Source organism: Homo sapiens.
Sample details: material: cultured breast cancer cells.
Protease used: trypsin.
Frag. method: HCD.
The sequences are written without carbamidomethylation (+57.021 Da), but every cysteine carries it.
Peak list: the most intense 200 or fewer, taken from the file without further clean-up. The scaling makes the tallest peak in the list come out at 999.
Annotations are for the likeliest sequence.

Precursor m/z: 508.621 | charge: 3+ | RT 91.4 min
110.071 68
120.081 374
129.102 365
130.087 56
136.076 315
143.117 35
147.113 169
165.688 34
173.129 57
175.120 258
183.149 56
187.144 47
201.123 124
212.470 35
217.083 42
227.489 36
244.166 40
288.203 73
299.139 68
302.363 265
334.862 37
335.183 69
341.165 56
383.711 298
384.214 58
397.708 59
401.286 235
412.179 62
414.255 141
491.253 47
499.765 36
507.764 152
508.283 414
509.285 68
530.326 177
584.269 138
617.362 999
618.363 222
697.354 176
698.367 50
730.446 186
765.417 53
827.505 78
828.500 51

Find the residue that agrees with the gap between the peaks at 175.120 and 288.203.
Gap of 113.083 observed, consistent with residue mass 113.084 for leucine or isoleucine (L/I).

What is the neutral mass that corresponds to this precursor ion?
Take the m/z, subtract 1.00728, multiply what remains by 3, and you get 1522.841 Da.

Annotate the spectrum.
imm(Y) = 136.076 | int LS-CO = 173.129 | y1+ = 175.120 | int LS = 201.123 | int SE = 217.083 | y2+ = 288.203 | a2+ = 299.139 | b6++ = 397.708 | y3+ = 401.286 | y7++ = 414.255 | y4+ = 530.326 | b4+ = 584.269 | y5+ = 617.362 | y5+ isotope = 618.363 | b5+ = 697.354 | y6+ = 730.446 | y7+ = 827.505

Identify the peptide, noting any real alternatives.
YYKEIPLSEILR
How sure: confident, 99%

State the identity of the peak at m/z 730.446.
The peak at m/z 730.446 comes from y6+, that is, the last 6 residues (LSEILR), charge 1+.

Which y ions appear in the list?
y1, y2, y3, y4, y5, y6 and y7.

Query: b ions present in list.
b4, b5 and b6.